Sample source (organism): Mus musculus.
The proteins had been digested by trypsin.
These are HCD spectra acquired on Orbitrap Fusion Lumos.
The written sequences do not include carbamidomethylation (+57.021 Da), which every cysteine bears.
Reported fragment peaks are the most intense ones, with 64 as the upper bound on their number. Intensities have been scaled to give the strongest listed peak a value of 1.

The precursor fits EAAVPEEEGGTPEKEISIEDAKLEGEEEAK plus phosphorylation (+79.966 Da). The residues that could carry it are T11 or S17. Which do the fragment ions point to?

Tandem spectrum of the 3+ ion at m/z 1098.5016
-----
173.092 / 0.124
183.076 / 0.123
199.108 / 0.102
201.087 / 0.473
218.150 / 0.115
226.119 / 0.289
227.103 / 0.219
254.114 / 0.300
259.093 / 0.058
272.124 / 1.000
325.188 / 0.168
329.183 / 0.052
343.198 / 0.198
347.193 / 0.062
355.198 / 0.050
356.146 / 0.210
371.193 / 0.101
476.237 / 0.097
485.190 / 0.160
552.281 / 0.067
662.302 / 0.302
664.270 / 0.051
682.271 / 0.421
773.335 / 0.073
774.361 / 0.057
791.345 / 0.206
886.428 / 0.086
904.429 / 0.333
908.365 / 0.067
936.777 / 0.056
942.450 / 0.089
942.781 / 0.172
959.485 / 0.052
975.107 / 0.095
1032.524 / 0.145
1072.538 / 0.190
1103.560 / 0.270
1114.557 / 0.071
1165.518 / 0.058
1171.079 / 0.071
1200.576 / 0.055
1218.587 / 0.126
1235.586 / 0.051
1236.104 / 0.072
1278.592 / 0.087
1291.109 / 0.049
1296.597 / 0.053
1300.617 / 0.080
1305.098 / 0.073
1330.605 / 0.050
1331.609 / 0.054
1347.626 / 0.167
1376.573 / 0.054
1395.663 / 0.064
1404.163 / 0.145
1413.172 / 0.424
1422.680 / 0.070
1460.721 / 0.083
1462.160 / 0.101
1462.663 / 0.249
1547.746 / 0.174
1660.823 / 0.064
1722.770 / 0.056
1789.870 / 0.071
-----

When tested against y19^2+ at 1072.538, y14 at 1547.746 and y16 at 1789.870, the placement at T11 holds and the placement at S17 does not. Site = T11; peptide = EAAVPEEEGGT[Phospho]PEKEISIEDAKLEGEEEAK.

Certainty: 0.99
Assignments: [(173.092, "a2"), (183.076, "b2-18"), (199.108, "internal-PE-28"), (201.087, "b2"), (218.150, "y2"), (227.103, "internal-PE"), (254.114, "b3-18"), (259.093, "internal-EE"), (272.124, "b3"), (329.183, "y3-18"), (343.198, "a4"), (347.193, "y3"), (355.198, "internal-PEK"), (356.146, "internal-PEE"), (371.193, "b4"), (476.237, "y4"), (485.190, "internal-PEEE"), (552.281, "y10^2+"), (662.302, "y6"), (773.335, "y7-18"), (791.345, "y7"), (886.428, "y8-18"), (904.429, "y8"), (959.485, "y17^2+"), (1032.524, "y9"), (1072.538, "y19^2+"), (1103.560, "y10"), (1171.079, "y22-98^2+"), (1200.576, "y11-18"), (1218.587, "y11"), (1235.586, "y23-98^2+"), (1330.605, "y12-17"), (1331.609, "y12-17 isotope"), (1347.626, "y12"), (1413.172, "y26-98^2+"), (1460.721, "y13"), (1462.160, "y26^2+"), (1462.663, "y26^2+ isotope"), (1547.746, "y14"), (1660.823, "y15"), (1789.870, "y16")]